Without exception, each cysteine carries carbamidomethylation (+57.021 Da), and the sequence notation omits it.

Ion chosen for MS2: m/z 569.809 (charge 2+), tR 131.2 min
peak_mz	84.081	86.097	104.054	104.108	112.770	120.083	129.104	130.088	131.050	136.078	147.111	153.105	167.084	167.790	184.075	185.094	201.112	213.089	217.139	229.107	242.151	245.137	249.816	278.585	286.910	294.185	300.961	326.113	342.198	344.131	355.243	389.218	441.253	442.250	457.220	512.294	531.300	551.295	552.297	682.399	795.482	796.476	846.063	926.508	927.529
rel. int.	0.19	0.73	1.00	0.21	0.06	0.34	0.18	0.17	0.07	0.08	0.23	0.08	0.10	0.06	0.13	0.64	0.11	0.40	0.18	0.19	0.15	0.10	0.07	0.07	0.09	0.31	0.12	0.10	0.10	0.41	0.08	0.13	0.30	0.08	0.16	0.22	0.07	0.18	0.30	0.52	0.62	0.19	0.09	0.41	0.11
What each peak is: 147.11 y1 +K, 294.19 y2 +F, 441.25 y3 +F, 682.40 y5 +LQ, 795.48 y6 +L, 512.29 y8 2+ +PM, 213.09 b2 +DP, 344.13 b3 +M, 457.22 b4 +L, 129.10 y1-H2O, 130.09 y1-NH3, 552.30 b5-H2O, 185.09 a2, 242.15 internal LQ, 84.08 imm(K-NH3), 86.10 imm(L/I), 104.05 imm(M), 120.08 imm(F)
Likeliest peptide: DPMLLQFFK
Match probability: 99%
Next best: none found
Formula: C55H83N11O13S
Share of listed intensity explained: 68%
From protein: Ubiquitin carboxyl-terminal hydrolase 7 (USP7, Q93009)
Peptide ends: one end was not made by the enzyme
Stretches of unproven order: L5-Q6

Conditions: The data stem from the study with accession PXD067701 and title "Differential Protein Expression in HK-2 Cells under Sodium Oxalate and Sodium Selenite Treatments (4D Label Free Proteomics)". The material is from Homo sapiens. Sample conditions: strain: HK-2; material: cells; treatment: sodium oxalate. Peptides were generated by digestion with trypsin. Recorded with HCD fragmentation (instrument: Q Exactive).